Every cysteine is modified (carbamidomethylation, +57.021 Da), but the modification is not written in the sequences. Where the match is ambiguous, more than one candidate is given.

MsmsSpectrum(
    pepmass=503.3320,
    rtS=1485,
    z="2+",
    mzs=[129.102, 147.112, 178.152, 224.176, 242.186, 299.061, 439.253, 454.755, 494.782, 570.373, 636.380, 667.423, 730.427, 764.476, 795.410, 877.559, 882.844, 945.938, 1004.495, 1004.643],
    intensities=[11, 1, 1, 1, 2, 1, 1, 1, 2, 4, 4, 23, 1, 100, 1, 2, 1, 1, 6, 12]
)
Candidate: KLPPPVARK (0.99)
Mods: none | Chemical formula: C47H84N14O10 | Calculated monoisotopic mass: 1004.6495 Da | Error: -0.0 ppm | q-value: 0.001 | Organism: Homo sapiens
Fragment assignments:
y1-18	129.102
y1	147.112
b2-18	224.176
b2	242.186
y5	570.373
y6	667.423
y7	764.476
y8	877.559

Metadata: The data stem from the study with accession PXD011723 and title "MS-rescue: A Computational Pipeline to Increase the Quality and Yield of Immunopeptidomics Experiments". The material is from Homo sapiens. Conditions of this sample: strain: Jurkat; material: cells; health: T-cell acute lymphoblastic leukemia; treatment: lysis with sodium deoxycholate; dose: 0.25% (w/v); extract: HLA class I immunoprecipitation (W6/32); fraction: pooled even fractions. Prep note: protease digestion skipped. Which instrument? Orbitrap Fusion Lumos.